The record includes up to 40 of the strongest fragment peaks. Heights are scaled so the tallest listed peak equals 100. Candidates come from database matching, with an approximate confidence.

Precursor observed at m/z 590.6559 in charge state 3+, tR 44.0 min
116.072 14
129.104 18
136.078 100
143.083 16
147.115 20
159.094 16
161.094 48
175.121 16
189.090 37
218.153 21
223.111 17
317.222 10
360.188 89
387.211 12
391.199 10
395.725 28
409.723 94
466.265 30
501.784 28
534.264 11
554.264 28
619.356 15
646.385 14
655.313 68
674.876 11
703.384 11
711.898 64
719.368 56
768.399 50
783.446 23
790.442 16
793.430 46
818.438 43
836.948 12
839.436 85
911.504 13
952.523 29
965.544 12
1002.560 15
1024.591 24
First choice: HRPDVNVLAITYSER, probability 99%
Molecular formula: C77H124N24O24
Error: +13.5 ppm
Backbone bonds with an ion: 8 of 14
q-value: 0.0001
Protein: Pyruvate kinase (pyk, A0AB35G0F5)
Species: Leuconostoc gelidum
Observed mass: 1768.946 Da
What each peak is:
136.078	immonium Y
175.121	y1
360.188	b6^2
391.199	y3
409.723	b7^2
466.265	b8^2
501.784	b9^2
554.264	y4
655.313	y5
719.368	b6
768.399	y6
790.442	a7
818.438	b7
839.436	y7
952.523	y8
1002.560	b9

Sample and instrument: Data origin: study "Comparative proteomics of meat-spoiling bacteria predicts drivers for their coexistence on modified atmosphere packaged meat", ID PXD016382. Proteolytic enzyme: trypsin. Precursors were fragmented using HCD; instrument: Q Exactive HF-X.